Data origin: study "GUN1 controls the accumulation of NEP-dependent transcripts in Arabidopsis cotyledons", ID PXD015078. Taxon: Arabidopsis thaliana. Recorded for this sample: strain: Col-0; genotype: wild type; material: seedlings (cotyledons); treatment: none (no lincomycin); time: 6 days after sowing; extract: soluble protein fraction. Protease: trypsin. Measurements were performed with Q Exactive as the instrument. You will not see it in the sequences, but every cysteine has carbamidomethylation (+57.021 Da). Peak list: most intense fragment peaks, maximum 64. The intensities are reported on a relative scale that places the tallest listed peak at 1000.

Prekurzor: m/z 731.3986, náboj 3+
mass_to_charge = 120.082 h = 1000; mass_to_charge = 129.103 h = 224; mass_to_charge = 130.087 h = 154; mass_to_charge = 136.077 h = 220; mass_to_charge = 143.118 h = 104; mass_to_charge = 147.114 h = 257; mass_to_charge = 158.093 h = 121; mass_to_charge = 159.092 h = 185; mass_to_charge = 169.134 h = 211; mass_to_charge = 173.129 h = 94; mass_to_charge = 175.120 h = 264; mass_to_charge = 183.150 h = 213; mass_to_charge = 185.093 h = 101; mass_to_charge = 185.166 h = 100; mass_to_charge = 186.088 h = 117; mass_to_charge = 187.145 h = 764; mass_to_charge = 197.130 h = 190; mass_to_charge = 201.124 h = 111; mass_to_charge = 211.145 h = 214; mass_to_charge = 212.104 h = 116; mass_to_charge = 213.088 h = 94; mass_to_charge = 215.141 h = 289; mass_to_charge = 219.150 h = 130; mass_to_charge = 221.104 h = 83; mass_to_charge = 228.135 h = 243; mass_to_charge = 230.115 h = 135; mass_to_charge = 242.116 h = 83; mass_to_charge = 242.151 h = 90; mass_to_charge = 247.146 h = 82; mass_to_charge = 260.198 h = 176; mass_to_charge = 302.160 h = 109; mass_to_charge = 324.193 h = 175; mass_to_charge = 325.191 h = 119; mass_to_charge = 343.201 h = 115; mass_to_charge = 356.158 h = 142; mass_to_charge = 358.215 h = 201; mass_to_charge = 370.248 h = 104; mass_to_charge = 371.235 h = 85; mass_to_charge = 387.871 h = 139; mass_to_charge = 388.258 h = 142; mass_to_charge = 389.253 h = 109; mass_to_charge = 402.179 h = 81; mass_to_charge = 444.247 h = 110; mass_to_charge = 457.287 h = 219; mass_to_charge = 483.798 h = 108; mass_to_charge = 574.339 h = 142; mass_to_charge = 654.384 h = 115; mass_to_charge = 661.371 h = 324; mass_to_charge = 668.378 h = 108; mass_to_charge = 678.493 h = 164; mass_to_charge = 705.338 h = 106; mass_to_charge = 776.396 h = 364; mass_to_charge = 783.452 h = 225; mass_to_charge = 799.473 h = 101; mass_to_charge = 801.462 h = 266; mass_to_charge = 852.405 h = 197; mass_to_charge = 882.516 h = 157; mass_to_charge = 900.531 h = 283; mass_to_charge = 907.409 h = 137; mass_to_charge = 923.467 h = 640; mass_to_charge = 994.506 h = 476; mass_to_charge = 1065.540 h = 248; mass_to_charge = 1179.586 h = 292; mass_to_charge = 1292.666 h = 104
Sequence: TLQTPLFVINAAFDSWQIK (prob. 99%)
Modified residues: none | Precursor error: +2.8 ppm | Explained intensity: 76% | Bond coverage: 16 of 18 | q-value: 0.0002 | Measured neutral mass: 2191.174 Da | Order not shown by the fragments: T1-L2, P5-L6
Ions assigned: y1 (147.114), y2 (260.198), y3 (388.258), y4 (574.339), y5 (661.371), y6 (776.396), y7 (923.467), y8 (994.506), y9 (1065.540), y10 (1179.586), y11 (1292.666), b2 (215.141), b3 (343.201), b4 (444.247), b6 (654.384), b7 (801.462), b8 (900.531), y1-H2O (129.103), y1-NH3 (130.087), y3-H2O (370.248), y3-NH3 (371.235), b2-H2O (197.130), b3-H2O (325.191), b7-H2O (783.452), b8-H2O (882.516), a2 (187.145), internal NA-CO (158.093), internal PL-CO (183.150), internal NA (186.088), internal PL (211.145), internal QT-H2O (212.104), internal FV-CO (219.150), internal IN (228.135), internal QT (230.115), internal LQ (242.151), internal FV (247.146), internal PLF (358.215), internal SWQ (402.179), internal PLFV (457.287), immonium F (120.082), immonium W (159.092)